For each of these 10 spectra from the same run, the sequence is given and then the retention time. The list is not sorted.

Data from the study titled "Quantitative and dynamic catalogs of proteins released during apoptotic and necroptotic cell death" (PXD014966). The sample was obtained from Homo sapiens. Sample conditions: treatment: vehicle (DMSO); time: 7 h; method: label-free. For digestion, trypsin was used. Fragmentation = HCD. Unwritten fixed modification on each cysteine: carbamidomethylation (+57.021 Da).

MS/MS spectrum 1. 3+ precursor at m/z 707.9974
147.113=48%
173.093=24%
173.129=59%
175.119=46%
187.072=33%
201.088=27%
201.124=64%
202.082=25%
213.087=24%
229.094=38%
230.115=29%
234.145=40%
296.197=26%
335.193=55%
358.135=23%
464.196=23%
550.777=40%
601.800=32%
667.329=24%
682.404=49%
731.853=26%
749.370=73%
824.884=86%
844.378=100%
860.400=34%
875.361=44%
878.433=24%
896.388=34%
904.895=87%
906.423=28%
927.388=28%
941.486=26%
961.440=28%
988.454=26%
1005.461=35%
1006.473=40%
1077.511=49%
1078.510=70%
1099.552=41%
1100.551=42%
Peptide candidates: {"LSLCGEESFGTGSDHIREK": "99%"}
Matched peaks: 147.113 is y1 | 173.129 is a2 | 201.124 is b2 | 296.197 is b3-H2O | 667.329 is y12++ | 682.404 is y5 | 731.853 is y13++ | 824.884 is y15++ | 896.388 is y16-NH3++ | 904.895 is y16++ | 941.486 is y8 | 961.440 is y17++ | 988.454 is b18++ | 1099.552 is y10 | 1100.551 is y10 13C
Looks chimeric with: NNEESPTATVAEQGEDITSK (3+), giving 229.094 is b2 | 234.145 is y2 | 335.193 is y3 | 358.135 is b3 | 749.370 is y7 | 1006.473 is y9 | 1077.511 is y10
tR = 45.6 min

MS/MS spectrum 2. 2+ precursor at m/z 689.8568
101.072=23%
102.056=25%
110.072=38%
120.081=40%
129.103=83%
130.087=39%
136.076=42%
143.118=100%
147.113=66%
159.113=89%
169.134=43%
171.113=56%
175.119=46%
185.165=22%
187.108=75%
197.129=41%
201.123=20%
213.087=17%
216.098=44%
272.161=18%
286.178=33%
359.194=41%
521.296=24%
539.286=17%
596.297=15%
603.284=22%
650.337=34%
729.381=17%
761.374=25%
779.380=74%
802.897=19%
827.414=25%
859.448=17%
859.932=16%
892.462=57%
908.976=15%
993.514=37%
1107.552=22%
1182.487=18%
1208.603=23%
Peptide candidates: {"GITNTLEESSSLK": "99%"}
Matched peaks: 102.056 is immonium E | 129.103 is y1-H2O | 130.087 is y1-NH3 | 143.118 is a2 | 147.113 is y1 | 171.113 is b2 | 201.123 is int(SL) | 216.098 is int(TN) | 272.161 is b3 | 521.296 is y5 | 596.297 is y11-NH3++ | 650.337 is y6 | 729.381 is b7 | 761.374 is y7-H2O | 779.380 is y7 | 892.462 is y8 | 993.514 is y9 | 1107.552 is y10 | 1208.603 is y11
tR = 47.3 min

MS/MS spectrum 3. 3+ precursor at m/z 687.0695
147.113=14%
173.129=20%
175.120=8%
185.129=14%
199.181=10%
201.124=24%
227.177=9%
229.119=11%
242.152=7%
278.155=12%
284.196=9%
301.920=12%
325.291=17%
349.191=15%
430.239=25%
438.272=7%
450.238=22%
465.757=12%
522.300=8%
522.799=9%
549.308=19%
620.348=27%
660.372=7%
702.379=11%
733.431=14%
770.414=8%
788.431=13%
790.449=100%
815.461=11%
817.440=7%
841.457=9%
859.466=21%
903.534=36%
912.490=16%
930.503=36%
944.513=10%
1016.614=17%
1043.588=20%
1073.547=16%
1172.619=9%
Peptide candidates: {"IAAQGFTVAAILLGLAVTAMK": "99%"}
Matched peaks: 147.113 is y1 | 173.129 is int(TV-CO) | 185.129 is b2 | 199.181 is int(IL-CO) | 201.124 is int(TV) | 227.177 is int(IL) | 242.152 is int(VAA) | 278.155 is y2 | 284.196 is int(LLG) | 349.191 is y3 | 450.238 is y4 | 549.308 is y5 | 620.348 is y6 | 733.431 is y7 | 770.414 is b8-H2O | 788.431 is b8 | 790.449 is y8 | 841.457 is b9-H2O | 859.466 is b9 | 903.534 is y9 | 912.490 is b10-H2O | 930.503 is b10 | 1016.614 is y10 | 1043.588 is b11
tR = 100.9 min

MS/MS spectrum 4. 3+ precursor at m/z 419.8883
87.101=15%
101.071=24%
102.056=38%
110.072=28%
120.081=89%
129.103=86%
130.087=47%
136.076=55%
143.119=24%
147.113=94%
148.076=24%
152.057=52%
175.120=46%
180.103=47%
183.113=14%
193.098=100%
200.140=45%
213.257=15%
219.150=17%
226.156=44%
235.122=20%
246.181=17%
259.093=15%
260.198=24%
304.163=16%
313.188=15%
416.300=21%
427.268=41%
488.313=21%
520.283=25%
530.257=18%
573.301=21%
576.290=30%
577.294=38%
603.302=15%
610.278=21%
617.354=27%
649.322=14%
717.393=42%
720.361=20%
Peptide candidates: {"KPSPQAEEMLK": "99%"}
Matched peaks: 101.071 is immonium Q | 102.056 is immonium E | 129.103 is y1-H2O | 130.087 is y1-NH3 | 147.113 is y1 | 226.156 is b2 | 260.198 is y2 | 313.188 is b3 | 520.283 is y4 | 649.322 is y5 | 720.361 is y6
tR = 26.4 min

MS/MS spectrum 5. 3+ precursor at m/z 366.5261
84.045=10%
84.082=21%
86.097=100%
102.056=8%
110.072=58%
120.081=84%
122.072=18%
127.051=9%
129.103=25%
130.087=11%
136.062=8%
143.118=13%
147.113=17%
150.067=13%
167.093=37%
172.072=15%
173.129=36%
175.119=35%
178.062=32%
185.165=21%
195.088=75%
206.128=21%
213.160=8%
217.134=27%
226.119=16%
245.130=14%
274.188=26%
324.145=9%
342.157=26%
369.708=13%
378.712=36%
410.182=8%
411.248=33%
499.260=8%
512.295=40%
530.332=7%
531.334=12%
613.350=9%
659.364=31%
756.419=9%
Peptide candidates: {"GHFPFTHVR": "99%"}
Matched peaks: 110.072 is immonium H | 120.081 is immonium F | 167.093 is a2 | 175.119 is y1 | 195.088 is b2 | 206.128 is y3++ | 217.134 is int(FP-CO) | 245.130 is int(FP) | 274.188 is y2 | 324.145 is b3-H2O | 342.157 is b3 | 369.708 is y6-H2O++ | 378.712 is y6++ | 411.248 is y3 | 512.295 is y4 | 659.364 is y5 | 756.419 is y6
tR = 32.8 min

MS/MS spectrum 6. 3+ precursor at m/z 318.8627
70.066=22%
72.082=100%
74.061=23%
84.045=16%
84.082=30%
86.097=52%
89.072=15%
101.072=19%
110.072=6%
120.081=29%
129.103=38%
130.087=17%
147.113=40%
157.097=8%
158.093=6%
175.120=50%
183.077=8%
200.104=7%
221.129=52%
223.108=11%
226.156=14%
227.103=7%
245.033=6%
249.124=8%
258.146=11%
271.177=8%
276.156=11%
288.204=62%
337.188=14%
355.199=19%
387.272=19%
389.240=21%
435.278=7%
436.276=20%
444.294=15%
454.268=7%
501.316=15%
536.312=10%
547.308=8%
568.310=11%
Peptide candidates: {"KPEVGGVIR": "99%"}
Matched peaks: 70.066 is immonium P | 72.082 is immonium V | 84.045 is immonium E-H2O | 84.082 is immonium K-NH3 | 86.097 is immonium L/I | 129.103 is int(VG-CO) | 157.097 is int(VG) | 158.093 is y1-NH3 | 175.120 is y1 | 226.156 is b2 | 227.103 is int(PE) | 271.177 is y2-NH3 | 288.204 is y2 | 337.188 is b3-H2O | 355.199 is b3 | 387.272 is y3 | 444.294 is y4 | 454.268 is b4 | 501.316 is y5 | 568.310 is b6
tR = 23.7 min

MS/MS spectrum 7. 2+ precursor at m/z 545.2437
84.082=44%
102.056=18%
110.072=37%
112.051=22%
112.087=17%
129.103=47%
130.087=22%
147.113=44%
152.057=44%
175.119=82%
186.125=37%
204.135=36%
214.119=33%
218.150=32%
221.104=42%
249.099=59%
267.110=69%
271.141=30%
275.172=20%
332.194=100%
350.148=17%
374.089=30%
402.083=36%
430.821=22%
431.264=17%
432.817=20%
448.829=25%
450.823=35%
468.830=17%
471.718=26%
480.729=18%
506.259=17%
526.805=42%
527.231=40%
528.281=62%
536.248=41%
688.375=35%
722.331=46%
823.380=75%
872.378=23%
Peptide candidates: {"EHTSETTER": "99%"}
Matched peaks: 102.056 is a1 | 110.072 is immonium H | 112.087 is immonium R-NH3 | 175.119 is y1 | 249.099 is b2-H2O | 267.110 is b2 | 350.148 is b3-H2O | 471.718 is y8-H2O++ | 480.729 is y8++ | 506.259 is y4 | 722.331 is y6 | 823.380 is y7
tR = 3.0 min

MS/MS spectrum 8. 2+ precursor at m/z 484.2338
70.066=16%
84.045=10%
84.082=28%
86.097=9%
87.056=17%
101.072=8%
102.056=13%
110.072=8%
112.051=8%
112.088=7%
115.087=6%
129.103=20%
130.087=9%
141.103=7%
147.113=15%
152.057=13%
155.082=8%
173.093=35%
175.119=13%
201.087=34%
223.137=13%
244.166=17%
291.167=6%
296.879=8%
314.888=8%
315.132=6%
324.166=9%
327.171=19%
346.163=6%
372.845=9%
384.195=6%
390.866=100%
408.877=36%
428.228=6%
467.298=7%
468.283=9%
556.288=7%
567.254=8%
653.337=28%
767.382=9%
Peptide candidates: {"AENPAGHGSK": "99%"}
Matched peaks: 70.066 is immonium P | 84.045 is immonium E-H2O | 84.082 is immonium K-NH3 | 87.056 is immonium N | 102.056 is immonium E | 110.072 is immonium H | 129.103 is y1-H2O | 130.087 is y1-NH3 | 147.113 is y1 | 173.093 is a2 | 201.087 is b2 | 291.167 is y3 | 315.132 is b3 | 327.171 is y7++ | 384.195 is y8++ | 428.228 is y4 | 556.288 is y6 | 653.337 is y7 | 767.382 is y8
tR = 2.9 min

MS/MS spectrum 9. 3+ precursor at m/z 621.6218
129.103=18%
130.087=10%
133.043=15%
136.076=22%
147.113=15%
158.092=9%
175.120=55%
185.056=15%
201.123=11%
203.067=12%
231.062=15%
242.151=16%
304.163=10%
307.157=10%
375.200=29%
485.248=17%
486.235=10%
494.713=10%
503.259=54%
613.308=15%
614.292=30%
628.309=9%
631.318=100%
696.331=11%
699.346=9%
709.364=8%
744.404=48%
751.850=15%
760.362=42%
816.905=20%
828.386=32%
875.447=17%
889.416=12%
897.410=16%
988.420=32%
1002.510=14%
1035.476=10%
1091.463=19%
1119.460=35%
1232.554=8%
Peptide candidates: {"DDIQRAECMLQQAER": "99%"}
Matched peaks: 133.043 is immonium C(cam) | 158.092 is y1-NH3 | 175.120 is y1 | 203.067 is a2 | 231.062 is b2 | 242.151 is int(IQ) | 304.163 is y2 | 307.157 is y5-H2O++ | 375.200 is y3 | 485.248 is y4-H2O | 486.235 is y4-NH3 | 494.713 is b8++ | 503.259 is y4 | 613.308 is y5-H2O | 614.292 is y5-NH3 | 628.309 is b5 | 631.318 is y5 | 696.331 is y11++ | 699.346 is b6 | 744.404 is y6 | 751.850 is y12-NH3++ | 760.362 is y12++ | 816.905 is y13++ | 828.386 is b7 | 875.447 is y7 | 988.420 is b8 | 1035.476 is y8 | 1091.463 is a9 | 1119.460 is b9 | 1232.554 is b10
tR = 66.1 min

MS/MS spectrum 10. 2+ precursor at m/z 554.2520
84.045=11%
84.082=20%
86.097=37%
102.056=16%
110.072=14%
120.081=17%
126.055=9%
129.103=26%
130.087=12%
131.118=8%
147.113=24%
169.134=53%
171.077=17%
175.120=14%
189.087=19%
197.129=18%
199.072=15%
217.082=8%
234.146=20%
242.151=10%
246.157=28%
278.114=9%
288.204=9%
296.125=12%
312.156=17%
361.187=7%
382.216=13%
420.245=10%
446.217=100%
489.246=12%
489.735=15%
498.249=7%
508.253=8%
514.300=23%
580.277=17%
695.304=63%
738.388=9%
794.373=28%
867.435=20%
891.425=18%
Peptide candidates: {"ESPVDCSVSK": "99%"}
Matched peaks: 84.045 is immonium E-H2O | 84.082 is immonium K-NH3 | 102.056 is a1 | 129.103 is y1-H2O | 130.087 is y1-NH3 | 147.113 is y1 | 169.134 is int(PV-CO) | 189.087 is a2 | 197.129 is int(PV) | 199.072 is b2-H2O | 217.082 is b2 | 234.146 is y2 | 296.125 is b3-H2O | 312.156 is int(PVD) | 420.245 is y4 | 446.217 is y8++ | 489.735 is y9++ | 580.277 is y5 | 695.304 is y6 | 794.373 is y7 | 891.425 is y8
tR = 19.8 min